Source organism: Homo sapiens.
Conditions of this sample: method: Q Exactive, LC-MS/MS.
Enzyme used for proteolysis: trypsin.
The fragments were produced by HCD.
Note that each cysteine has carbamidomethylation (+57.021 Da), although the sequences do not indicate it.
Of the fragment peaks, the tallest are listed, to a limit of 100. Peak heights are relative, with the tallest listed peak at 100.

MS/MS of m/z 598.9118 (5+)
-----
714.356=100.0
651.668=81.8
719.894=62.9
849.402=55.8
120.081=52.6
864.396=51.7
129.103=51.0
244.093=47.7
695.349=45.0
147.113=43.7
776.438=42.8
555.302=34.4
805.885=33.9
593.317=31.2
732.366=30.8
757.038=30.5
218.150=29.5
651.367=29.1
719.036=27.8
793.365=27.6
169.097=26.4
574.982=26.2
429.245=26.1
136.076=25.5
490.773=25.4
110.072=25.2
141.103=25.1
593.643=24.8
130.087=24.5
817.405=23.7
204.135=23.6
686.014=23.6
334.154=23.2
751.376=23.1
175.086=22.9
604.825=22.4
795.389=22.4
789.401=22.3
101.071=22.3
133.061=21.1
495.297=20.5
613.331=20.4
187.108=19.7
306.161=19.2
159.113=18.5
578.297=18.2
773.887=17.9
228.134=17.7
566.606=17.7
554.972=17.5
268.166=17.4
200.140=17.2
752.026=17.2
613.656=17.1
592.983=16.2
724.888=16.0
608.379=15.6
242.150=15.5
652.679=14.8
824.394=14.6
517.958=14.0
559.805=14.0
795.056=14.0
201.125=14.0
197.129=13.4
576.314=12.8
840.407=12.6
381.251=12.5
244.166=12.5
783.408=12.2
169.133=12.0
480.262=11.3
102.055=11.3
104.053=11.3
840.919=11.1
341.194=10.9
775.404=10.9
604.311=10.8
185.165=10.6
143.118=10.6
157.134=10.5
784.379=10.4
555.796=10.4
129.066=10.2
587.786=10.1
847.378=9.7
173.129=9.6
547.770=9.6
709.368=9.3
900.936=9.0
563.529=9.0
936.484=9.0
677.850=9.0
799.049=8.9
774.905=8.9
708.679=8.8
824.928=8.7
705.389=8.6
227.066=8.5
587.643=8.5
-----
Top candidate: APVLNLNQGMDN[Deamidated]GRSTLVEARGQQVHGK [medium]; alternatively APVLNLN[Deamidated]QGMDNGRSTLVEARGQQVHGK [very low]; alternatively APVLNLNQ[Deamidated]GMDNGRSTLVEARGQQVHGK [very low]
From protein: Starch-binding domain-containing protein 1 (STBD1, O95210)
Taxon: Homo sapiens
Peak labels for the first candidate: 101.07 imm Q; 102.06 imm E; 104.05 imm M; 110.07 imm H; 129.10 y1-H2O; 130.09 y1-NH3; 141.10 a2; 147.11 y1; 169.10 b2; 187.11 y2-NH3; 204.14 y2; 268.17 b3; 341.19 y3; 381.25 b4; 490.77 y9^2; 495.30 b5; 574.98 y16^3; 604.83 y11^2; 608.38 b6; 613.33 y17^3; 651.67 y18^3; 695.35 y19^3; 705.39 b7-NH3; 714.36 y20^3; 757.04 y21^3; 795.06 y22^3; 795.39 y22^3 M+1